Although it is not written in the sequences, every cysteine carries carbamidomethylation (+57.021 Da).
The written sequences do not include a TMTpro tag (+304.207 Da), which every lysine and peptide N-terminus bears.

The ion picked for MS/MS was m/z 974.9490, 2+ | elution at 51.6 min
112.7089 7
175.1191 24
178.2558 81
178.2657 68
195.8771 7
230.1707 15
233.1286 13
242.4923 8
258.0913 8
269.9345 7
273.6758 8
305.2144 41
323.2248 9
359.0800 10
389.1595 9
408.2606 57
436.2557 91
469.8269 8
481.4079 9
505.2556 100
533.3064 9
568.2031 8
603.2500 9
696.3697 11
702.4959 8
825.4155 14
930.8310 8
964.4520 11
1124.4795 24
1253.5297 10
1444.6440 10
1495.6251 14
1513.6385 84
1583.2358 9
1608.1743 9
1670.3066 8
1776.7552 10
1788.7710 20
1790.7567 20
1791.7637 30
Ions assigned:
y4: 505.2556
b1: 436.2557
y13: 1513.6385
a1: 408.2606
tag ion: 305.2144
y1: 175.1191
y10: 1124.4795
b4: 825.4155
y13-H2O: 1495.6251
y9: 964.4520
b3: 696.3697
b10: 1444.6440
y11: 1253.5297
y3-NH3: 389.1595
b2: 533.3064
y5-NH3: 603.2500
Sequence: MPYECGSSLDVCAR
Conf.: 99%
Modified residues: only the fixed ones; Precursor mass error: +1.1 ppm; Share of listed intensity explained: 57%; Cleavages seen: 7 of 13; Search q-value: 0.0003; Source protein: Complement component C7 (C7, D3YXF5); Location: 718-731; Order not shown by the fragments: G6-D10, V11-A13

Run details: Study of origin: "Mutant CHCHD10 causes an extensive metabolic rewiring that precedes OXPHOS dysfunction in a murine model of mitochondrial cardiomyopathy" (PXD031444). The origin of the sample is Mus musculus. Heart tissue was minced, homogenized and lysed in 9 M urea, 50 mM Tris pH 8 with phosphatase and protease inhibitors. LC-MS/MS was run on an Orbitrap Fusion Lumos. Recorded for this sample: material: heart. Proteins were cut into peptides with trypsin. Instrument and fragmentation method: Orbitrap Fusion Lumos, HCD.